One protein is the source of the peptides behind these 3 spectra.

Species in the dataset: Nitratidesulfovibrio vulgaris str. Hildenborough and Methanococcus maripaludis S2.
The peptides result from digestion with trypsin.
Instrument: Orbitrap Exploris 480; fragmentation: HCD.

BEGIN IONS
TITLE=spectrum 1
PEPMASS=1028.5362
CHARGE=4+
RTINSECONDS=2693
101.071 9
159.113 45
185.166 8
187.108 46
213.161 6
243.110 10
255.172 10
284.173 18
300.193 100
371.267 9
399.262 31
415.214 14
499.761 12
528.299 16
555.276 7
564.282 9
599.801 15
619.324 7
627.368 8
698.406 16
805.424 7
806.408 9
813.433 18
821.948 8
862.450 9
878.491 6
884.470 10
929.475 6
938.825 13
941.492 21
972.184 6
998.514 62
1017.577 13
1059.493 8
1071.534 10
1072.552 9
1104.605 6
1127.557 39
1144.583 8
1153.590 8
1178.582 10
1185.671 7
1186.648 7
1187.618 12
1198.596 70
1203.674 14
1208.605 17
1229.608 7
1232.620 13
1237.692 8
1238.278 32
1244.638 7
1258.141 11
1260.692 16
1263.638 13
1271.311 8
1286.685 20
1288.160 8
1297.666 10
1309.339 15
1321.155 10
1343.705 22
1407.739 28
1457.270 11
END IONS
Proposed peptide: SVIVPLDHGVSVGPIDGLVDMRDTVNQVAEGGADAVLMHK, probability 99%
Fragment annotation: 101.07 = imm Q | 159.11 = a2 | 185.17 = internal VI-CO | 187.11 = b2 | 213.16 = internal VI | 243.11 = internal NQ | 284.17 = y2 | 300.19 = b3 | 371.27 = a4 | 399.26 = b4 | 415.21 = y3 | 499.76 = y10++ | 528.30 = y4 | 555.28 = y11-H2O++ | 564.28 = y11++ | 599.80 = y12++ | 619.32 = internal PLDHGV | 627.37 = y5 | 698.41 = y6 | 813.43 = y7 | 821.95 = b17++ | 878.49 = b18++ | 884.47 = y8 | 938.83 = b27+++ | 941.49 = y9 | 998.51 = y10 | 1017.58 = b10 | 1071.53 = y20++ | 1104.61 = b11 | 1127.56 = y11 | 1178.58 = y22++ | 1185.67 = b12-H2O | 1198.60 = y12 | 1203.67 = b12 | 1260.69 = b13 | 1263.64 = y24++ | 1271.31 = y37+++ | 1286.69 = b25++ | 1297.67 = y13 | 1321.16 = y25++ | 1343.71 = b26++ | 1407.74 = b27++ | 1457.27 = b28++

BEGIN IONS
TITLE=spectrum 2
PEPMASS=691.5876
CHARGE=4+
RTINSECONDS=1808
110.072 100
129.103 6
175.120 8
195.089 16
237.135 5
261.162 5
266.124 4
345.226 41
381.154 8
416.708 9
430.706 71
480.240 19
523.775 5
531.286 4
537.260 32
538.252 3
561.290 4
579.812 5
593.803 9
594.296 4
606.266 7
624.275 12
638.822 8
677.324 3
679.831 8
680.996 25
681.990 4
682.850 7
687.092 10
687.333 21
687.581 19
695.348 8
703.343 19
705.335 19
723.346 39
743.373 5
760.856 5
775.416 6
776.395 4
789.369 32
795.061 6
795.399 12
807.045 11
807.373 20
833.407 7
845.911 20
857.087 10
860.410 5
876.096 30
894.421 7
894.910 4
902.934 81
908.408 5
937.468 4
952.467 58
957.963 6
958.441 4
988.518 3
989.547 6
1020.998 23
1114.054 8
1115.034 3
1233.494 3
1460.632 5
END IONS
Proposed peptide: HGADGVSVHVNLGDETERDMLADLGR, probability 99%
Fragment annotation: 110.07 = imm H | 175.12 = y1 | 195.09 = b2 | 237.14 = internal VH | 266.12 = b3 | 345.23 = y3 | 381.15 = b4 | 430.71 = b9++ | 480.24 = b10++ | 523.78 = y9++ | 531.29 = y5 | 537.26 = b11++ | 593.80 = b12++ | 606.27 = b7-H2O | 624.28 = b7 | 638.82 = y11++ | 679.83 = b14++ | 681.00 = y18+++ | 687.09 = precursor-H2O++++ | 687.33 = precursor-NH3++++ | 687.58 = precursor-NH3++++ 13C | 695.35 = a8 | 703.34 = y12++ | 705.34 = b8-H2O | 723.35 = b8 | 760.86 = y13++ | 775.42 = y7 | 789.37 = y14++ | 795.06 = y22+++ | 795.40 = y22+++ 13C | 807.05 = b23+++ | 807.37 = b23+++ 13C | 833.41 = y23+++ | 845.91 = y15++ | 857.09 = y24+++ | 860.41 = b9 | 876.10 = y25+++ | 894.42 = y16-NH3++ | 902.93 = y16++ | 952.47 = y17++ | 1021.00 = y18++ | 1114.05 = y20++

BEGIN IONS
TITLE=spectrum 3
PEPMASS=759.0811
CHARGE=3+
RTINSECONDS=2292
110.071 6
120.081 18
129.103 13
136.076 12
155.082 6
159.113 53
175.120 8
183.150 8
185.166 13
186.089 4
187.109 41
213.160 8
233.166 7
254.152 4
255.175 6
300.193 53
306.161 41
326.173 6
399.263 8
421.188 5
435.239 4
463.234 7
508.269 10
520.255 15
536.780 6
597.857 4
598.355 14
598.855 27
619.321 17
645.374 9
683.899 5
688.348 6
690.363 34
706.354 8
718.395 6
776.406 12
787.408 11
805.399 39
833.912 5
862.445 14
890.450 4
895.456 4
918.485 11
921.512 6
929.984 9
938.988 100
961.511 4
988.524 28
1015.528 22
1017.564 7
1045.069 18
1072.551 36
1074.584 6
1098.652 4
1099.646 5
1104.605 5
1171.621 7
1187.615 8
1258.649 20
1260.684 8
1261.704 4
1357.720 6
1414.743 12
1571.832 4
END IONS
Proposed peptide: SVIVPLDHGVSVGPIDGLVDMR, probability 99%
Fragment annotation: 110.07 = imm H | 155.08 = internal GP | 159.11 = a2 | 175.12 = y1 | 185.17 = internal VI-CO | 187.11 = b2 | 213.16 = internal VI | 254.15 = internal VGP | 300.19 = b3 | 306.16 = y2 | 326.17 = internal PLD | 399.26 = b4 | 421.19 = y3 | 463.23 = internal PLDH | 508.27 = y9++ | 520.26 = y4 | 536.78 = y10++ | 619.32 = internal PLDHGV | 690.36 = y6 | 776.41 = y15++ | 805.40 = y7 | 833.91 = y16++ | 918.49 = y8 | 929.98 = y18-H2O++ | 938.99 = y18++ | 988.52 = y19++ | 1015.53 = y9 | 1045.07 = y20++ | 1072.55 = y10 | 1104.61 = b11 | 1171.62 = y11 | 1258.65 = y12 | 1357.72 = y13 | 1414.74 = y14

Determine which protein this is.
2-amino-3,7-dideoxy-D-threo-hept-6-ulosonate synthase (DVU_0460, Q72EV8, Nitratidesulfovibrio vulgaris).

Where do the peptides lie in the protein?
SVIVPLDHGVSVGPIDGLVDMR (20-41), SVIVPLDHGVSVGPIDGLVDMRDTVNQVAEGGADAVLMHK (20-59), HGADGVSVHVNLGDETERDMLADLGR (104-129).

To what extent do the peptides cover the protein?
Coverage by residue: 66 of 266 (25%).